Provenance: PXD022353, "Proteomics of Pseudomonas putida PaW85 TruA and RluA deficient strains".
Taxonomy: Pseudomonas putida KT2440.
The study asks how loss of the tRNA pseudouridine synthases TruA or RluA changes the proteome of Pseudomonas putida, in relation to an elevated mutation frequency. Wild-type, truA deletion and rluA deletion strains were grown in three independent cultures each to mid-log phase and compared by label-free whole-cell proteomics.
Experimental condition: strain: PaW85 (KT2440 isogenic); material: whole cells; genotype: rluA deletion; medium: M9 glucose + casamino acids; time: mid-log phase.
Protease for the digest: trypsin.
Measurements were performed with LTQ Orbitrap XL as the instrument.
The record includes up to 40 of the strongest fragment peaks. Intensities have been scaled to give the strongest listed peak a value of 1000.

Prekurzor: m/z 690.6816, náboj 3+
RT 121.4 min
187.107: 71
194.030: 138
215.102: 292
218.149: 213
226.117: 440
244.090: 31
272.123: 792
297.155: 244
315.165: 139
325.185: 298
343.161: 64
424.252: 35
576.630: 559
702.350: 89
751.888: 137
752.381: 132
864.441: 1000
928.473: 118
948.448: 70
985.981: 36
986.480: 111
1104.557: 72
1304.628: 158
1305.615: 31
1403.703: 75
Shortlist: {"VDGAPQVVAEGVSKEAAEDAK": "confident"}
Chemical formula: C87H144N24O34; Error: -2.3 ppm; Bond coverage: 10 of 20; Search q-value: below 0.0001; From protein: Large ribosomal subunit protein bL12 (rplL, P0A157); Residues: 88-108; Neutral mass: 2069.023 Da; Order not shown by the fragments: P5-Q6, A9-E10, G11-V12, S13-D19, A20-K21
Assigned peaks: 187.107 a2, 215.102 b2, 218.149 y2, 226.117 internal PQ, 244.090 internal DGA, 272.123 b3, 297.155 internal APQ, 315.165 y3-H2O, 325.185 internal PQV, 343.161 b4, 424.252 internal PQVV, 702.350 y14^2+, 751.888 y15^2+, 864.441 y17^2+, 928.473 y19^2+, 948.448 y9, 985.981 y20^2+, 1104.557 y11, 1304.628 y13, 1403.703 y14